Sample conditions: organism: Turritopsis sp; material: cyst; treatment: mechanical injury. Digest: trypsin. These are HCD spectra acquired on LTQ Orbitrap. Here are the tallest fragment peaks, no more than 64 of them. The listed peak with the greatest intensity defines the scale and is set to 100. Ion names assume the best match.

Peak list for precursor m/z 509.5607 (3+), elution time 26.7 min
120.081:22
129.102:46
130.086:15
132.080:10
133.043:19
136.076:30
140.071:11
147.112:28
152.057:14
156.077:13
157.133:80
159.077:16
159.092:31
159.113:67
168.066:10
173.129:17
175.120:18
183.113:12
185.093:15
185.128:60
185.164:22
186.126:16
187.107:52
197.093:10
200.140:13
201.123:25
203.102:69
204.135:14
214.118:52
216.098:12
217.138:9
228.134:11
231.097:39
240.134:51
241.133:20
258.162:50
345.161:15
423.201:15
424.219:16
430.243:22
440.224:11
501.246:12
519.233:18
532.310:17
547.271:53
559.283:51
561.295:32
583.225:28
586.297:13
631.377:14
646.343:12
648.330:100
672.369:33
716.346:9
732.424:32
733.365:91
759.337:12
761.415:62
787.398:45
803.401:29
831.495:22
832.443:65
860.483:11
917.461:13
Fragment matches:
ion	m/z
y1 +K	147.112
y2 +G	204.135
b4	423.201
b5 +C[+57.0215]	583.225
y1-H2O	129.102
y1-NH3	130.086
y2-NH3	187.107
y6-NH3	759.337
imm. C(cam)	133.043
imm. W	159.092
Plausible peptides:
#1 HGEVC[+57.0215]PAQWEEGK [90%]
Chemical formula: C65H95N19O22S; Calculated monoisotopic mass: 1525.6620 Da; Precursor error: -1.1 ppm; Bonds covered: 4 of 12